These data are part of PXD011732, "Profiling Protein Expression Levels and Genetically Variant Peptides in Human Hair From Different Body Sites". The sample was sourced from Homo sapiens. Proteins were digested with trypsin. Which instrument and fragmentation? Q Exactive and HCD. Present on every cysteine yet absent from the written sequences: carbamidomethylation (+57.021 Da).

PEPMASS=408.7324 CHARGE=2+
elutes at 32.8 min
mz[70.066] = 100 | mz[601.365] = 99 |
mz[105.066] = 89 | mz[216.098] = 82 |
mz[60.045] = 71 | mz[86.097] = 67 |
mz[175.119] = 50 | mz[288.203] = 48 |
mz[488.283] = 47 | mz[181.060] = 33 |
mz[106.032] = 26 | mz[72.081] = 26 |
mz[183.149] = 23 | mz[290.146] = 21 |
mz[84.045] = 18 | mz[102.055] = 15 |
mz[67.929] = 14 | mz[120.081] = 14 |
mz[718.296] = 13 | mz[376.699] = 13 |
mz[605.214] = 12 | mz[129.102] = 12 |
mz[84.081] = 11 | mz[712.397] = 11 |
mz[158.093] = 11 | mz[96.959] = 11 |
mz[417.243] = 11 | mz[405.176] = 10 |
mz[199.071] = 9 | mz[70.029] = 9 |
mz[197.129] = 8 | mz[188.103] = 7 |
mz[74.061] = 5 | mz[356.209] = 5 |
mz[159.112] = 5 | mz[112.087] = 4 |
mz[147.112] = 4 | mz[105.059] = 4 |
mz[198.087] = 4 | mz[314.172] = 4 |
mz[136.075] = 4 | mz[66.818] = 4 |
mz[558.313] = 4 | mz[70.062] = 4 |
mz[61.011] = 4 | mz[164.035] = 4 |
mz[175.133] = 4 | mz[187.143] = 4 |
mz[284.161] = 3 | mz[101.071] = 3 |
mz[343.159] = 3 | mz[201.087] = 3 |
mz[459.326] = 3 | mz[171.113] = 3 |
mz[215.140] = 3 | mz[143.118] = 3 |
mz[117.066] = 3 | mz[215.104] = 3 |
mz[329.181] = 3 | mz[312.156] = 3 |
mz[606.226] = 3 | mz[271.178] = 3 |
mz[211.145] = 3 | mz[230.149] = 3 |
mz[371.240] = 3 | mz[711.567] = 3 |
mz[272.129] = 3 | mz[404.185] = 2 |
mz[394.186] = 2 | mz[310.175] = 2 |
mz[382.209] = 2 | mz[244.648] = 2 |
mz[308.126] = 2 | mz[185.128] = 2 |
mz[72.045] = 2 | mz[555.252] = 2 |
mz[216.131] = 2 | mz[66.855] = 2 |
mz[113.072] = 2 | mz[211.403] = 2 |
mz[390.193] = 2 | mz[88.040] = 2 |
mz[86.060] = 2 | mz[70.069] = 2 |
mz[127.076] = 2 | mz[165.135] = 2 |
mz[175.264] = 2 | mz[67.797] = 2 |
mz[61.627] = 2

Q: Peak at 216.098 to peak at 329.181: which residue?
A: The gap amounts to 113.083; the matching residue is leucine or isoleucine (L/I) at residue mass 113.084.

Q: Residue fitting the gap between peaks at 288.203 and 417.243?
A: The observed gap, 129.040, agrees with the residue mass of glutamate (E), 129.043.

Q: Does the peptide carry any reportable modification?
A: The answer is no.

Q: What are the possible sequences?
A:
* SQLAEIR, probability 98%

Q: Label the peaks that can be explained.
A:
a1: 60.045
E-H2O immonium: 84.045
L/I immonium: 86.097
Q immonium: 101.071
E immonium: 102.055
R-NH3 immonium: 112.087
y1-NH3: 158.093
y1: 175.119
int LA: 185.128
a2: 188.103
b2-H2O: 198.087
b2-NH3: 199.071
int AE: 201.087
b2: 216.098
y4++: 244.648
y2-NH3: 271.178
y2: 288.203
b3-NH3: 312.156
int LAE: 314.172
b3: 329.181
y6-H2O++: 356.209
b4-H2O: 382.209
y3: 417.243
y4: 488.283
y5: 601.365
y6-NH3: 712.397

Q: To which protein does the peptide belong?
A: Keratin, type I cuticular Ha1 (KRT31, Q15323), residues 323 to 329 (other genes whose proteins hold it: 3).